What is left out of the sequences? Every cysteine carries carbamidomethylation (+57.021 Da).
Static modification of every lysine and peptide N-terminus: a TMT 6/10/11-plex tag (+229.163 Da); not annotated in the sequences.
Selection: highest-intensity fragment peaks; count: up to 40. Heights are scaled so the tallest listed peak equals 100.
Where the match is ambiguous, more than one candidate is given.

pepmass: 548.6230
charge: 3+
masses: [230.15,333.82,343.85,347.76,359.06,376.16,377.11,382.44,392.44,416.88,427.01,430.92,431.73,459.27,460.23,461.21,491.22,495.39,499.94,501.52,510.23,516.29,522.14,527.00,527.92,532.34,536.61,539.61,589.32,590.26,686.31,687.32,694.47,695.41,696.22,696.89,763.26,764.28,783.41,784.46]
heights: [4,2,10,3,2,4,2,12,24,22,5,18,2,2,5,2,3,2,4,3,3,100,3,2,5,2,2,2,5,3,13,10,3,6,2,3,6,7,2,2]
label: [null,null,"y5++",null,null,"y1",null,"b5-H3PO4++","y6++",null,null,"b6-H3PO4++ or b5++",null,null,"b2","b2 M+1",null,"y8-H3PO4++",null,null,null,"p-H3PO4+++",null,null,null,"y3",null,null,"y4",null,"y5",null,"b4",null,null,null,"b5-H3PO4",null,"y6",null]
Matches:
#1 ETPHS[+79.9663]PPGGVK (0.99)
Molecular formula: C64[13C]8H117N16[15N]2O23P
Precursor mass error: -0.8 ppm
Share of listed intensity explained: 67%
Species: Homo sapiens
Measured neutral mass: 1642.847 Da

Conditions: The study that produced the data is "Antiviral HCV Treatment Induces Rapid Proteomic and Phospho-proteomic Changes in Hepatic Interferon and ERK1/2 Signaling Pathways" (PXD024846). Taxonomy: Homo sapiens. Sample details: material: liver biopsy; clinical group: chronic hepatitis C virus infection; treatment: before and after direct-acting antiviral therapy mixed in TMT plex. Spectrometer: Orbitrap Fusion. MS2 resolution: low (0.5 m/z tolerance).